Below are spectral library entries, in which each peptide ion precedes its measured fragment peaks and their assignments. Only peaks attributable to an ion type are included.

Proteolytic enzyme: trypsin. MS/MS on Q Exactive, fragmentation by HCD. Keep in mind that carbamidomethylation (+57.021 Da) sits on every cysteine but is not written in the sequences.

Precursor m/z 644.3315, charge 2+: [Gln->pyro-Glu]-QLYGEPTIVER
[136.076 86.6] (imm. Y)
[159.076 1.3] (internal GE-CO)
[171.113 2.1] (internal PT-CO)
[175.119 14.4] (y1)
[181.097 3.1] (internal PT-H2O)
[187.071 14.8] (internal GE)
[193.096 2.0] (internal YG-CO)
[197.128 2.9] (a2)
[199.108 6.2] (internal PT)
[221.092 12.6] (internal YG)
[225.123 1.3] (b2)
[227.102 5.8] (internal EP)
[287.135 1.4] (y2-NH3)
[294.180 3.9] (internal PTI-H2O)
[304.163 5.3] (y2)
[312.191 3.7] (internal PTI)
[350.134 13.7] (internal YGE)
[357.710 7.6] (y6++)
[360.190 6.5] (a3)
[386.203 1.2] (y3-NH3)
[388.186 19.9] (b3)
[403.230 9.5] (y3)
[411.261 2.1] (internal PTIV)
[445.205 8.3] (b4)
[516.310 4.6] (y4)
[574.254 1.1] (b5)
[617.362 5.5] (y5)
[696.404 4.5] (y6-H2O)
[697.394 4.1] (y6-NH3)
[714.413 100.0] (y6)
[825.440 1.5] (y7-H2O)
[843.463 5.3] (y7)
[882.464 2.2] (y8-H2O)
[900.477 14.4] (y8)
[1063.549 1.1] (y9)
Probability: 99%

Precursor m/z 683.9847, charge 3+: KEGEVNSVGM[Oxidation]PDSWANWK
[129.102 34.9] (y1-H2O)
[130.086 7.0] (y1-NH3)
[147.112 15.4] (y1)
[159.091 27.1] (imm. W)
[240.134 8.7] (b2-H2O)
[300.119 12.0] (internal PDS)
[316.165 4.4] (y2-NH3)
[333.191 19.2] (y2)
[358.172 6.0] (internal NSVG)
[363.676 18.5] (b7-H2O++)
[372.677 17.3] (b7++)
[430.209 7.6] (y3-NH3)
[444.207 9.6] (b4)
[447.233 21.4] (y3)
[493.226 13.3] (y8-H2O++)
[502.235 37.1] (y8++)
[515.284 4.6] (a5)
[518.273 28.3] (y4)
[543.277 10.3] (b5)
[557.231 7.8] (internal PDSWA)
[640.297 5.5] (b6-NH3)
[657.315 19.4] (b6)
[662.647 7.2] (parent-CH4SO+++)
[671.277 7.6] (internal PDSWAN)
[704.346 13.4] (y5)
[726.335 22.3] (b7-H2O)
[744.349 31.0] (b7)
[791.379 36.1] (y6)
[815.419 5.6] (a8)
[843.420 10.8] (b8)
[882.433 6.2] (b9-H2O)
[883.415 9.6] (b9-NH3)
[900.436 37.7] (b9)
[906.406 17.3] (y7)
[985.452 10.4] (y8-H2O)
[1003.462 100.0] (y8)
[1047.471 6.1] (b10)
[1143.517 10.4] (y10-CH4SO)
[1207.510 5.4] (y10)
Probability: 99%

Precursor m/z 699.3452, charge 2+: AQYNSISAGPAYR
[136.075 14.2] (imm. Y)
[155.081 3.4] (internal GP)
[158.092 2.4] (y1-NH3)
[172.107 4.3] (a2)
[175.119 15.3] (y1)
[183.076 35.2] (b2-NH3)
[200.103 82.0] (b2)
[202.081 4.1] (internal NS)
[226.118 5.1] (internal AGP)
[250.118 3.2] (internal YN-CO)
[278.113 11.3] (internal YN)
[292.129 3.2] (internal QY)
[297.152 2.0] (internal AGPA)
[315.166 1.9] (internal NSI)
[321.155 4.4] (y2-NH3)
[338.180 4.8] (y2)
[347.134 10.7] (internal YNS-H2O)
[363.165 7.4] (b3)
[365.144 8.9] (internal YNS)
[489.243 4.9] (y4-NH3)
[506.272 11.0] (y4)
[546.261 5.2] (y5-NH3)
[563.293 34.5] (y5)
[634.330 26.6] (y6)
[654.817 2.4] (y12-H2O++)
[703.348 2.0] (y7-H2O)
[704.329 3.8] (y7-NH3)
[721.361 100.0] (y7)
[834.445 29.9] (y8)
[903.464 2.1] (y9-H2O)
[921.478 39.9] (y9)
[1017.515 3.2] (y10-H2O)
[1018.489 6.6] (y10-NH3)
[1035.518 38.5] (y10)
[1180.568 3.6] (y11-H2O)
[1181.555 10.9] (y11-NH3)
[1198.582 48.1] (y11)
Probability: 99%

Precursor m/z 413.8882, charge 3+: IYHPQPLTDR
[110.071 77.8] (imm. H)
[112.087 8.4] (imm. R-NH3)
[136.076 39.5] (imm. Y)
[157.110 3.5] (y1-H2O)
[158.092 9.9] (y1-NH3)
[175.119 100.0] (y1)
[183.149 21.9] (internal PL-CO)
[198.124 12.8] (internal PQ-CO)
[211.144 10.9] (internal PL)
[215.137 5.3] (internal LT)
[226.118 29.9] (internal PQ)
[235.117 12.2] (internal HP)
[244.130 3.4] (y4-NH3++)
[249.159 7.4] (a2)
[273.136 16.4] (internal YH-CO)
[290.145 8.0] (y2)
[301.129 76.6] (internal YH)
[301.168 11.5] (y5++)
[320.164 7.7] (b5++)
[363.177 3.9] (internal HPQ)
[374.165 5.2] (y3-NH3)
[391.192 72.2] (y3)
[396.201 10.6] (b3-H2O)
[405.210 8.0] (y7-NH3++)
[482.254 3.5] (y8++)
[486.261 3.6] (y4-H2O)
[504.278 24.0] (y4)
[511.266 3.4] (b4)
[526.236 4.3] (internal YHPQ)
[583.315 7.4] (y5-H2O)
[584.303 9.4] (y5-NH3)
[601.329 71.0] (y5)
[611.328 4.8] (a5)
[639.322 26.9] (b5)
[712.355 11.6] (y6-NH3)
[729.389 3.8] (y6)
[809.421 5.4] (y7-NH3)
[826.440 62.7] (y7)
Probability: 99%

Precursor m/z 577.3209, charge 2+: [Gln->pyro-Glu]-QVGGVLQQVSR
[158.092 3.5] (y1-NH3)
[175.119 17.9] (y1)
[183.112 10.1] (a2)
[187.107 3.1] (internal VS)
[211.107 9.9] (b2)
[214.118 8.8] (internal VGG)
[240.134 4.6] (a3)
[242.149 10.2] (internal LQ)
[245.123 5.1] (y2-NH3)
[257.124 3.9] (internal QQ)
[262.151 32.4] (y2)
[268.128 21.8] (b3)
[297.155 20.6] (a4)
[300.165 4.3] (y5-H2O++)
[309.167 2.3] (y5++)
[325.150 63.2] (b4)
[361.219 15.0] (y3)
[365.711 4.4] (y6++)
[370.206 5.8] (internal LQQ)
[396.223 65.7] (a5)
[424.218 29.9] (b5)
[471.270 3.6] (y4-H2O)
[472.252 3.9] (y4-NH3)
[489.277 37.3] (y4)
[537.301 5.6] (b6)
[599.323 7.5] (y5-H2O)
[600.307 14.7] (y5-NH3)
[617.336 70.8] (y5)
[712.404 2.2] (y6-H2O)
[713.393 6.5] (y6-NH3)
[730.419 100.0] (y6)
[829.490 5.1] (y7)
Probability: 99%